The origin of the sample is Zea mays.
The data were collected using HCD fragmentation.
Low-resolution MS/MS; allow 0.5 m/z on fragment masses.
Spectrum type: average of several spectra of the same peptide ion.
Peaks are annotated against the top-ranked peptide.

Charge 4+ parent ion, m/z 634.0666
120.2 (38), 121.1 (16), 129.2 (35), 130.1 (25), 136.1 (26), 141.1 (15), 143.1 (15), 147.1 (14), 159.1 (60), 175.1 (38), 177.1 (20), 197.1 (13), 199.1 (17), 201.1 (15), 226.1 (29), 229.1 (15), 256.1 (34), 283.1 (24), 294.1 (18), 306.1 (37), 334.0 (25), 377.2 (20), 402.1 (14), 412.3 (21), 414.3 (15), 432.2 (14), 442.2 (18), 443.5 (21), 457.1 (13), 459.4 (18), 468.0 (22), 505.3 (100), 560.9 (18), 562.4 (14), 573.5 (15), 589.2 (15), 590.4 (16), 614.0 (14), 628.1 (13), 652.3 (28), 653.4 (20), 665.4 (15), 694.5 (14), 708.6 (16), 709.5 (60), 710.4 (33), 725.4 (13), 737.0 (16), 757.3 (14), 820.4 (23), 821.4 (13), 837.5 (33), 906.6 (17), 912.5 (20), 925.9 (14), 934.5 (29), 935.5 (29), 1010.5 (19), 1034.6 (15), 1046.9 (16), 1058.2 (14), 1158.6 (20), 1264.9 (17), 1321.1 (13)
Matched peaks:
175.1 → y1
377.2 → y3
505.3 → y5
652.3 → y6
709.5 → y7
837.5 → y8
934.5 → y9
468.0 → y9 2+
1046.9 → y19 2+
143.1 → b2
256.1 → b3
442.2 → b4
589.2 → b5
906.6 → b7
820.4 → y8-NH3
1034.6 → b19-H2O 2+
414.3 → a4
757.3 → y15 2+ or b6-H2O
120.2 → imm. F
159.1 → imm. W
710.4 → y7 iso1
821.4 → y8-NH3 iso1
Best candidate: AALWFWMN(deam)SVHGVVPQGFGATTR
Probability correct: 0.55
Other possibilities: AALWFWMNSVHGVVPQ(deam)GFGATTR [0.45]
Too few site-determining ions to place the modification firmly.
Protein: Endochitinase B (CHIB, P29023)